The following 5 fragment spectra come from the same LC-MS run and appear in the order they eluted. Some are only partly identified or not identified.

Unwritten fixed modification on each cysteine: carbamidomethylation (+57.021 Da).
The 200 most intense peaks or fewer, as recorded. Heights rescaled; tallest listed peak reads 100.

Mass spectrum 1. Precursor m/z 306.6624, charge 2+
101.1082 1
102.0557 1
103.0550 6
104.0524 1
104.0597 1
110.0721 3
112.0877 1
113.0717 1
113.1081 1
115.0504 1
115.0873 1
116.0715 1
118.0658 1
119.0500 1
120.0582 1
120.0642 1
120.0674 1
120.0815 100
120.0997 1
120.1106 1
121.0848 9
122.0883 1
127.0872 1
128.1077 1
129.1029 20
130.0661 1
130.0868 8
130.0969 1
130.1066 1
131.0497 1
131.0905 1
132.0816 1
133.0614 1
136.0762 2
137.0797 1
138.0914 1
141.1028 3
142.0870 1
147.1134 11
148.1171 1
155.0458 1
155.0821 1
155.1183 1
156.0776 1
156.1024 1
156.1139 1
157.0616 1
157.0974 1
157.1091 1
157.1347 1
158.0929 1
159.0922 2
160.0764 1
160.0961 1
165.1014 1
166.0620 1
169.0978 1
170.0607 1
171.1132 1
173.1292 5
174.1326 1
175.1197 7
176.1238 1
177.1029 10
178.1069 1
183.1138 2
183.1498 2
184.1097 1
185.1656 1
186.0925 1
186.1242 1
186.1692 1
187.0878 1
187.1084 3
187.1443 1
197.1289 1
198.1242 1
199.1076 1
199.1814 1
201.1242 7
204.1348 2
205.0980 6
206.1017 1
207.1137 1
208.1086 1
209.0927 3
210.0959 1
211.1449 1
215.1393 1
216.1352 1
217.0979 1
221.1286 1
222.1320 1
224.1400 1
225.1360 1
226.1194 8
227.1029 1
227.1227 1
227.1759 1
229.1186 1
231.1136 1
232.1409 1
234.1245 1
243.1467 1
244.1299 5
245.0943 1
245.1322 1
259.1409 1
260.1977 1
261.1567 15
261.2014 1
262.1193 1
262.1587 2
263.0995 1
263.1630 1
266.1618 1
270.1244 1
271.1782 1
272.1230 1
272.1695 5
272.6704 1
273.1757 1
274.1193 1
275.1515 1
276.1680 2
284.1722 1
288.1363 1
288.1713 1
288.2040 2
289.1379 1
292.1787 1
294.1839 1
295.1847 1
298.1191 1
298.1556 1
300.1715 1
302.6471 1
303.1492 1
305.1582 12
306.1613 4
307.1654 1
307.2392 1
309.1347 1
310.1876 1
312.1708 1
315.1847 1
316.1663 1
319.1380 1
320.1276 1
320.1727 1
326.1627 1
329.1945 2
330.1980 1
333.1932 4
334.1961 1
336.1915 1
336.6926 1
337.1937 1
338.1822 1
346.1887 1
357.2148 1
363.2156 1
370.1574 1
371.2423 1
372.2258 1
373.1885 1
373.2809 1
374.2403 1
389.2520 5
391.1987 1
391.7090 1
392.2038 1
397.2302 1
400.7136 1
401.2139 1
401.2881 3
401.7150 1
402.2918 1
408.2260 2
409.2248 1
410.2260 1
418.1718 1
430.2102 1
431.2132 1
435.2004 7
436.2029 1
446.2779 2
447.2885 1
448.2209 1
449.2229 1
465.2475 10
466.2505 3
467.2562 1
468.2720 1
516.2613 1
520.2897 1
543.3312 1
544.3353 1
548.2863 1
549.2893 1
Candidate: no reliable match
Precursor neutral mass: 611.310 Da

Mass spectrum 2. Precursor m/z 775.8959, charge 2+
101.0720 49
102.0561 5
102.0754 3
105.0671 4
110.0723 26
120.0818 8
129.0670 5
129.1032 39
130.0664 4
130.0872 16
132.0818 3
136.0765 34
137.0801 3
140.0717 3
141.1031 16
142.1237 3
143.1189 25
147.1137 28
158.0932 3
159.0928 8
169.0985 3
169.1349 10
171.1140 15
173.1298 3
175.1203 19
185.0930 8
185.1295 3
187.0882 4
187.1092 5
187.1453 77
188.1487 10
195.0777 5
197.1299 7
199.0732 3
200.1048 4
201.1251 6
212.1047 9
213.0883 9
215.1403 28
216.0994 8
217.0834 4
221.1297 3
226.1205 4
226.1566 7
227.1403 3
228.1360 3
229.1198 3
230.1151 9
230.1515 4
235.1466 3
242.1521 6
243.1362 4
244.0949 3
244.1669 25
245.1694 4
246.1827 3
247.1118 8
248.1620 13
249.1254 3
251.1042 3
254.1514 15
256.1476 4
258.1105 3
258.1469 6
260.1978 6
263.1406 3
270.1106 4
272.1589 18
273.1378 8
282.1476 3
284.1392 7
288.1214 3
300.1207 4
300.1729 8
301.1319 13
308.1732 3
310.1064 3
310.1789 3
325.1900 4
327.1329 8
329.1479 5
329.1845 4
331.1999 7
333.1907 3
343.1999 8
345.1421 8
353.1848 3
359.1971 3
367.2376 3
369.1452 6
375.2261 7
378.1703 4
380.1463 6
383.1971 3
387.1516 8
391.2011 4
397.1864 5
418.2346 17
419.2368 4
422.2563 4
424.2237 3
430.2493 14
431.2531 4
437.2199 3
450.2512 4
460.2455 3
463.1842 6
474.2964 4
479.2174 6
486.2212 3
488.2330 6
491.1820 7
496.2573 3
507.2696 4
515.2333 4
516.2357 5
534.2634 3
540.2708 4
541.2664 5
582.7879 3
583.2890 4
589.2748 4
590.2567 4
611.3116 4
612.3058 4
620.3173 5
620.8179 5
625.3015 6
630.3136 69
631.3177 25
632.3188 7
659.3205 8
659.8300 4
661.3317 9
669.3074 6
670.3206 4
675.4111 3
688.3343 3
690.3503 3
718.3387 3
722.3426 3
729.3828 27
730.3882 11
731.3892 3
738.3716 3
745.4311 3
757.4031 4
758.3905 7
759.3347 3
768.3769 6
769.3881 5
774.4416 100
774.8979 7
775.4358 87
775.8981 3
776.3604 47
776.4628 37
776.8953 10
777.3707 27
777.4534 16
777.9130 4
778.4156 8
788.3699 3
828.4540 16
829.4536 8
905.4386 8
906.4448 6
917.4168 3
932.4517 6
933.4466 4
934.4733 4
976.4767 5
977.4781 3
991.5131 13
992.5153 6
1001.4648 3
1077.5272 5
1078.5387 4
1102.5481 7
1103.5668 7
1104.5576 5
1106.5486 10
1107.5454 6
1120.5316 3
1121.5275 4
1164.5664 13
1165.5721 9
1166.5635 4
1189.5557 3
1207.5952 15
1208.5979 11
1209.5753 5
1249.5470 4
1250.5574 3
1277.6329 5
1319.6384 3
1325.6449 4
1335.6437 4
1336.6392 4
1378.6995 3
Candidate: no peptide assigned
Precursor neutral mass: 1549.777 Da
A peptide near this m/z would explain some peaks: GITISTAHVEYETK, 2+, precursor 774.90. Ions: y(1) 147.1137, b(2) 171.1140, y(2) 248.1620, b(3) 272.1589, y(5) 669.3074, y(6) 768.3769, y(7) 905.4386, y(8) 976.4767, y(9) 1077.5272, y(11) 1277.6329

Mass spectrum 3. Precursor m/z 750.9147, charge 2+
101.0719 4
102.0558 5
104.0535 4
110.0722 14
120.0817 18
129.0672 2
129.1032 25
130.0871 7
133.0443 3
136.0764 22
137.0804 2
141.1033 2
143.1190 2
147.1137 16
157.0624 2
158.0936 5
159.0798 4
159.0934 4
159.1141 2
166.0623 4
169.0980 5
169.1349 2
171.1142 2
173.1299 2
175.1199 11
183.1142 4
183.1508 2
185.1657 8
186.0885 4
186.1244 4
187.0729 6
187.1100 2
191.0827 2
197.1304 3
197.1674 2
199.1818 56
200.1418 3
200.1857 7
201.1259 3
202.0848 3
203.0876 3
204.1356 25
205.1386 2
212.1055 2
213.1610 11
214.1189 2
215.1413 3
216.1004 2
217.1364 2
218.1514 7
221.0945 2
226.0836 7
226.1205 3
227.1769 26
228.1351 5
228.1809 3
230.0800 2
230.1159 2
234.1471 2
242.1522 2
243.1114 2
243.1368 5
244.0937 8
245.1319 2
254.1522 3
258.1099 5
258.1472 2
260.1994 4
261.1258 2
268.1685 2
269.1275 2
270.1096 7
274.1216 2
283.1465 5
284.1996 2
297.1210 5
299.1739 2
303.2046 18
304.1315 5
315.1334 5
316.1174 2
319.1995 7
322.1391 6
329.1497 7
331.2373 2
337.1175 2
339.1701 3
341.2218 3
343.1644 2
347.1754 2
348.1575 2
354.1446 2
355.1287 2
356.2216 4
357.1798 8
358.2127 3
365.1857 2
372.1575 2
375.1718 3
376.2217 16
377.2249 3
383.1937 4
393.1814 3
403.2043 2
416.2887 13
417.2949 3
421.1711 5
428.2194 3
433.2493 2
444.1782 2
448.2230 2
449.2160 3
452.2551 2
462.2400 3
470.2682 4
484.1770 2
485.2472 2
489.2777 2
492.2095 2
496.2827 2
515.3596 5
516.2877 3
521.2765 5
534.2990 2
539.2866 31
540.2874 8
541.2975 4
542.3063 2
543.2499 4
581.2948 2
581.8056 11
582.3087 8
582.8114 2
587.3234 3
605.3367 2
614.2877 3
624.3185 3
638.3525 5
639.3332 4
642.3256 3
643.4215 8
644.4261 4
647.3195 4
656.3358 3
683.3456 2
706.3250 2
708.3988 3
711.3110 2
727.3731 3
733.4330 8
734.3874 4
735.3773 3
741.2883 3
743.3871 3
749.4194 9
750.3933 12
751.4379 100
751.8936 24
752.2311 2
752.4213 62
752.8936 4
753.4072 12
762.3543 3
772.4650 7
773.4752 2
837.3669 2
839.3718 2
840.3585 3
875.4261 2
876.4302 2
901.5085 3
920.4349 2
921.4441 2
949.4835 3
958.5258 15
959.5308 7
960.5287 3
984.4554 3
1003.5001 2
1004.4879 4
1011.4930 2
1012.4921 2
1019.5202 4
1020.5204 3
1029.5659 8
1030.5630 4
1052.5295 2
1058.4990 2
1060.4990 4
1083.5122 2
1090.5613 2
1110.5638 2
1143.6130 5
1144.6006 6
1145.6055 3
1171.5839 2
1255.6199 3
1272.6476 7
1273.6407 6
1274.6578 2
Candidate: no peptide assigned
Precursor neutral mass: 1499.815 Da
A peptide near this m/z would explain some peaks: IIENAGEEGAVIVGK, 2+, precursor 749.91. Ions: y(1) 147.1137, y(2) 204.1356, b(2) 227.1769, y(3) 303.2046, y(4) 416.2887, b(5) 541.2975, y(10) 958.5258, y(13) 1272.6476

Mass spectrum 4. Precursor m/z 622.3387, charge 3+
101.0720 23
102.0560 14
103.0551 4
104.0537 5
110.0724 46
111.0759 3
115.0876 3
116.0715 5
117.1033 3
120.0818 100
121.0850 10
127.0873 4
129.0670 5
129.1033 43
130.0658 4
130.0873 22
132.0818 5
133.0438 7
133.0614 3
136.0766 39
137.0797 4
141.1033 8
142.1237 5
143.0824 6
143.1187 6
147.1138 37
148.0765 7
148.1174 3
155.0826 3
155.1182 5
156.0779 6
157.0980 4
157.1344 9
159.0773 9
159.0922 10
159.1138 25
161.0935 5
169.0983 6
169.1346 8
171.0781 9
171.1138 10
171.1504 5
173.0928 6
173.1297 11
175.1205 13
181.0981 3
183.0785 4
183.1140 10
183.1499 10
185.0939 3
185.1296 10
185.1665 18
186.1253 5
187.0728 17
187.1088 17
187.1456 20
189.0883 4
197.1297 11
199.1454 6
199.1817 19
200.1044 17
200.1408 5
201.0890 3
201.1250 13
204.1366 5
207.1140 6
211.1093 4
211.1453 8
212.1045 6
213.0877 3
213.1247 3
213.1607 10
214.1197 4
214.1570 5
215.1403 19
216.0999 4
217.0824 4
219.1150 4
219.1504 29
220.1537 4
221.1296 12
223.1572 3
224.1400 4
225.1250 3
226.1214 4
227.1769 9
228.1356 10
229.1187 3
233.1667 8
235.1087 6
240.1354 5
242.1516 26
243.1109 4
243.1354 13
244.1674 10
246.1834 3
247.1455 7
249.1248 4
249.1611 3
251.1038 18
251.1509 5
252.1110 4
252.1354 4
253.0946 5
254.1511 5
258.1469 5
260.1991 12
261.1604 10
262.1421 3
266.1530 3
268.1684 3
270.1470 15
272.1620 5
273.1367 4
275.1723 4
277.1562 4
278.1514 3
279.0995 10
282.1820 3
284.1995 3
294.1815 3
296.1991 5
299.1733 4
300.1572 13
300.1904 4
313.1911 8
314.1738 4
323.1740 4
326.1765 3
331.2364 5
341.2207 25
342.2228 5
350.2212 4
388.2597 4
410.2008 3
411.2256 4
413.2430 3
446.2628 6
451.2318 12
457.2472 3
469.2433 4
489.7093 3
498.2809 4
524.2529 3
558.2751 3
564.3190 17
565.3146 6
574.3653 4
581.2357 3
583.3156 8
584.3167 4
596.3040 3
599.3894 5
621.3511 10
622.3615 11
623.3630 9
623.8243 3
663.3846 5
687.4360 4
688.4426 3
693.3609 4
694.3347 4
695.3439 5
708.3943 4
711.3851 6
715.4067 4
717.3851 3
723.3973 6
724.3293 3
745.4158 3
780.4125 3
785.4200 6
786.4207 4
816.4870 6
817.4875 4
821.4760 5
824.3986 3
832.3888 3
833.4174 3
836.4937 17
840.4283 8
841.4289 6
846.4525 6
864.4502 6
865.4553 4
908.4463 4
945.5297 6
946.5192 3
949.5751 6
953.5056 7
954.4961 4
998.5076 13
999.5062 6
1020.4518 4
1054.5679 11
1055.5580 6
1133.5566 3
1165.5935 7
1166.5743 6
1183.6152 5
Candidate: none found
Precursor neutral mass: 1863.994 Da

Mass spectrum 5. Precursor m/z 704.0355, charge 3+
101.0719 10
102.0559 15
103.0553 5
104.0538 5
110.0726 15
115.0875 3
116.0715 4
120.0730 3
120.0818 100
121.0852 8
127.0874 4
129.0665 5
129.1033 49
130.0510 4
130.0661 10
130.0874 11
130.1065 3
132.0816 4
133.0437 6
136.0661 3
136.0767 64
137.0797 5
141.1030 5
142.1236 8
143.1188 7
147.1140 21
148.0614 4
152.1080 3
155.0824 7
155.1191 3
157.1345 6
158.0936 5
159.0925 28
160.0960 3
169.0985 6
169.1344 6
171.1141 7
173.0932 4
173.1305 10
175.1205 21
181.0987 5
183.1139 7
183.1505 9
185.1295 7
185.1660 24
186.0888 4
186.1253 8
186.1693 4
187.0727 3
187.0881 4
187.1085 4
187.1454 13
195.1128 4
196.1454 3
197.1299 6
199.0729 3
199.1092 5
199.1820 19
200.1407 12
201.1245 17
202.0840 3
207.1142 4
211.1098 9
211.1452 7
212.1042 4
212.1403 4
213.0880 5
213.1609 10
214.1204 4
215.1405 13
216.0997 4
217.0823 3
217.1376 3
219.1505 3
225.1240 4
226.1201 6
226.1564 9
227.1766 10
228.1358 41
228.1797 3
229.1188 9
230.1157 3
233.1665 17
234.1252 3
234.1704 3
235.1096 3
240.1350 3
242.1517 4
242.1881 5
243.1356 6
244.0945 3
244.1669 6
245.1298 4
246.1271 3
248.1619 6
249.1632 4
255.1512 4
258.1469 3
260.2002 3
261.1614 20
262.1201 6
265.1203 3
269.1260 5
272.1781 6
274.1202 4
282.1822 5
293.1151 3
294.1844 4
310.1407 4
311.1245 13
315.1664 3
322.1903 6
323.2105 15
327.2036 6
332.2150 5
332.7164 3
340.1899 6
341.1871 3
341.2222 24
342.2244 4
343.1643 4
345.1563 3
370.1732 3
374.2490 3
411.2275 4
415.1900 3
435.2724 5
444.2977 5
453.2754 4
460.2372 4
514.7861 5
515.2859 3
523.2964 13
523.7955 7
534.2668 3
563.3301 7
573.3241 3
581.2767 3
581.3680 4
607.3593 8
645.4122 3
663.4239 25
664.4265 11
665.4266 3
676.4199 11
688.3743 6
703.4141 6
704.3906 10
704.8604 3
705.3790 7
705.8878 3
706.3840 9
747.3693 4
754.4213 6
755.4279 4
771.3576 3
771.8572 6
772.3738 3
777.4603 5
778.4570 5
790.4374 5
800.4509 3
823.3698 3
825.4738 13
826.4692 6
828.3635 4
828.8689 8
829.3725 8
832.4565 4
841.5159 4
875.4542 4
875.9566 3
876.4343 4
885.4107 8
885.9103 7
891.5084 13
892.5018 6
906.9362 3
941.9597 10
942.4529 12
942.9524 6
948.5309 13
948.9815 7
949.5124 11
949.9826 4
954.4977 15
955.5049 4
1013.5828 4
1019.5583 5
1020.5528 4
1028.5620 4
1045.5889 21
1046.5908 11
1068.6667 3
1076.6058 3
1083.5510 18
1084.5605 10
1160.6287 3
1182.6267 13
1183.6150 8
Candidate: no peptide assigned
Precursor neutral mass: 2109.085 Da

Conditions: This one is from Candida albicans. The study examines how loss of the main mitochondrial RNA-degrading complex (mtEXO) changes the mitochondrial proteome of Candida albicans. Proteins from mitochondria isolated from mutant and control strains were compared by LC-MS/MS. Sample conditions: material: isolated mitochondria; extract: FASP trypsin digest. Digestion enzyme: trypsin. Recorded with HCD fragmentation (instrument: LTQ Orbitrap Elite).